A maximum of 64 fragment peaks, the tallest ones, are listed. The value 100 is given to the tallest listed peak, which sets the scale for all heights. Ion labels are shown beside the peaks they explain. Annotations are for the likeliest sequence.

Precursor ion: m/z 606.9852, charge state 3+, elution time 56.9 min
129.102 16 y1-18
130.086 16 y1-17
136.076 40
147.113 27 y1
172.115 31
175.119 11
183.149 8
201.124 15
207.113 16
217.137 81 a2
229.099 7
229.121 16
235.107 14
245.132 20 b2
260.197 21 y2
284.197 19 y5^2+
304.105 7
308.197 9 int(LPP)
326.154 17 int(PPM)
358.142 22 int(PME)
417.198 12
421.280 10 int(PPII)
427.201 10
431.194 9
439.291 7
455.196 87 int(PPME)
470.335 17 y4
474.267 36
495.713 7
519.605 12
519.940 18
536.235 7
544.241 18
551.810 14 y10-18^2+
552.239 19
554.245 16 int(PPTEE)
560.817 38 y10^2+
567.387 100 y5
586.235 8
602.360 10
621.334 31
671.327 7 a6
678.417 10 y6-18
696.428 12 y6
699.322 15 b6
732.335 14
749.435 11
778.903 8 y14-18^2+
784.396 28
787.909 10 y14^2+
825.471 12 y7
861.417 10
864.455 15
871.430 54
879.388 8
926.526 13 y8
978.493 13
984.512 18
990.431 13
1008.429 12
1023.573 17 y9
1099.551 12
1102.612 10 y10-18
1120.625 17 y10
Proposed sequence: MLPPMEPPTEEPPIIK 99%
Modifications: none | Monoisotopic mass: 1817.9307 Da | Explained intensity: 53% | Cleavages seen: 10 of 15 | Precursor neutral mass: 1817.934 Da | Residues whose order the peaks leave open: M1-L2, P3-E6, P13-I14

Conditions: The sample comes from Maribacter sp. MAR_2009_72. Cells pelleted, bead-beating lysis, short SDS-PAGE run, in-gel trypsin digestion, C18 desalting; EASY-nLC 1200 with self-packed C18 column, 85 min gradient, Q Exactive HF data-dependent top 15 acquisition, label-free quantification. The sample: strain: MAR_2009_72 (DSM 29384); material: cells; medium: HaHa_100V with 0.3 g/L casamino acids; treatment: galactose; dose: 2 g/L; time: harvest at OD600 0.25. Digestion enzyme: trypsin. How were the spectra acquired? On Q Exactive HF, using HCD.